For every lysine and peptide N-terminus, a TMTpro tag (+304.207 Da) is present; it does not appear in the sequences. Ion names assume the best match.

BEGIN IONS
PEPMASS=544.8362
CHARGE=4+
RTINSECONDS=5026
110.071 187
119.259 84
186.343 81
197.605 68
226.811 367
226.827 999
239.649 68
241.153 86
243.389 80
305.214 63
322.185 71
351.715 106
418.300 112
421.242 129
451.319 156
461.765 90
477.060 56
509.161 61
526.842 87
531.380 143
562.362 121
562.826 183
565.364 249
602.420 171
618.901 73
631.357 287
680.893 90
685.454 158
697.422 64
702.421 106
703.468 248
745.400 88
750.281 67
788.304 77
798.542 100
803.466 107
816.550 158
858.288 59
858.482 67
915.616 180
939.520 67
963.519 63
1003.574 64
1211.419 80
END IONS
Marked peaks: y1 (451.319) | y2 (565.364) | y3 (702.421) | y3++ (351.715) | y4 (803.466) | y7++ (562.826) | y8++ (631.357) | y8+++ (421.242) | y9++ (680.893) | b1 (418.300) | b2 (531.380) | b3 (602.420) | b4 (703.468) | b5 (816.550) | b6 (915.616) | b7++ (526.842) | b8++ (562.362) | b9++ (618.901) | y5-H2O++ (461.765) | b4-H2O (685.454) | b5-H2O (798.542) | internal HAL (322.185) | Imm-H (110.071) | intact tag (305.214)
Leading candidate: ILATLVHALHTHNK (99%)
Chemical formula: C87[13C]14H168N24[15N]4O24
Theoretical neutral mass: 2175.3137 Da
Precursor mass error: +0.9 ppm
Explained intensity: 56%
Cleavages seen: 13 of 13
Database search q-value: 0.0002

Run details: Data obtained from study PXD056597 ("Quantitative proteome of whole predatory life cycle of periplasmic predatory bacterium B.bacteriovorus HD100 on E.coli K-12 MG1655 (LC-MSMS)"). Source organism: Bdellovibrio bacteriovorus HD100. Experimental condition: strain: HD100 and K-12 MG1655; material: cell pellet; genotype: wild type; medium: Ca/HEPES buffer. Proteolysis: trypsin. Source instrument: Orbitrap Fusion Lumos.